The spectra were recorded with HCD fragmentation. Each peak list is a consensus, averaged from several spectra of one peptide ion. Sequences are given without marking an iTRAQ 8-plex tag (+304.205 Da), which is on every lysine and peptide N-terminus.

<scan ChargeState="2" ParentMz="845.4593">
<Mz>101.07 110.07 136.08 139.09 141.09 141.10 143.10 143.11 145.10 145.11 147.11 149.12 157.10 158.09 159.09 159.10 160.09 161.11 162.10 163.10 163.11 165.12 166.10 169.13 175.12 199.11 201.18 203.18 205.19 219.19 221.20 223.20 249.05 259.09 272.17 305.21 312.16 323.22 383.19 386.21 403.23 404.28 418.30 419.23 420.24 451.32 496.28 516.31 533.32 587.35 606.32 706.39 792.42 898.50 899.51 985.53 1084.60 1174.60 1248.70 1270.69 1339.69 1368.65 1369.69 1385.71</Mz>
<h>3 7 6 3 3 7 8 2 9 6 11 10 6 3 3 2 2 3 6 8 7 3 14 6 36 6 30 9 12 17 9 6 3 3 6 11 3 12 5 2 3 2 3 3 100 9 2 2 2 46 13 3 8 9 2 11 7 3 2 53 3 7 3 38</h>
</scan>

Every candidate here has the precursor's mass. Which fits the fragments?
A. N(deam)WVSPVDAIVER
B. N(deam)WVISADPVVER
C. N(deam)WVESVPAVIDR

A

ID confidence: very high, 99%
Peak identities:
ion	m/z
y1-NH3+	158.09
imm. W	159.09
y1+	175.12
cleaved tag	305.21
int PVD	312.16
int PVDA	383.19
y3-NH3+	386.21
y3+	403.23
b1+	420.24
int PVDAI	496.28
y4+	516.31
y5+	587.35
b2+	606.32
b4+	792.42
y8+	898.50
y8+ isotope	899.51
y9+	985.53
y10+	1084.60
b8+	1174.60
y11+	1270.69